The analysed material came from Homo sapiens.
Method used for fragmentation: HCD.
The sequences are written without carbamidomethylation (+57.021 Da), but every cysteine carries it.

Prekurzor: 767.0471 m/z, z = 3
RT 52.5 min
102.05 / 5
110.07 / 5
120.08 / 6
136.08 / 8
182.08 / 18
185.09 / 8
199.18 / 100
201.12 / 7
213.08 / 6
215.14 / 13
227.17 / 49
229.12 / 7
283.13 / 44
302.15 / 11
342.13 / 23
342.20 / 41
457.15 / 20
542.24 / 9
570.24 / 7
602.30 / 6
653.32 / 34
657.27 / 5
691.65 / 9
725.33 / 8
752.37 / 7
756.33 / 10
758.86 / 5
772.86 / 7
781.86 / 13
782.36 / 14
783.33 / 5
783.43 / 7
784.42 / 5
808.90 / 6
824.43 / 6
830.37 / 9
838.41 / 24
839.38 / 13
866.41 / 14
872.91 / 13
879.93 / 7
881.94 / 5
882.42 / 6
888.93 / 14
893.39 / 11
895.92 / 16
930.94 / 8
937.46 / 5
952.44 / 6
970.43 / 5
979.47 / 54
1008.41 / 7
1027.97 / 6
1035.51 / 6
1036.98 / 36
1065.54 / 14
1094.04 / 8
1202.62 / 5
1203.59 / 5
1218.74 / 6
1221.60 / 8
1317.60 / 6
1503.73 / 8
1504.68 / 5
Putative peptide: LLDPEDISVDHPDEKSIITY
Assignment confidence: 99%
Modifications: none | Elemental formula: C102H159N23O37 | Calculated mass: 2298.1267 Da | Intensity explained: 68% | From protein: Spectrin beta chain, non-erythrocytic 1 (SPTBN1, Q01082) | Organism: Homo sapiens | Observed mass: 2298.119 Da | Residues the ladder does not order: S8-V9, P12-S16
Assigned peaks:
m/z 199.18: a2+
m/z 979.47: y17++
m/z 227.17: b2+
m/z 283.13: y2+
m/z 342.20: b3+
m/z 1036.98: y18++
m/z 653.32: y17+++
m/z 342.13: internal DPE
m/z 457.15: internal DPED
m/z 182.08: y1+
m/z 895.92: b16++
m/z 866.41: y15++
m/z 1065.54: y9+
m/z 215.14: internal IT
m/z 542.24: internal PEDIS
m/z 691.65: y18+++
m/z 136.08: immonium Y
m/z 930.94: y16++
m/z 1503.73: y13+
m/z 185.09: internal DP-CO
m/z 752.37: y13++
m/z 201.12: internal IS
m/z 229.12: internal LD
m/z 1027.97: y18-H2O++
m/z 213.08: internal DP
m/z 952.44: b17++
m/z 808.90: y14++
m/z 1317.60: y11+
m/z 1202.62: y10+
m/z 110.07: immonium H
m/z 102.05: immonium E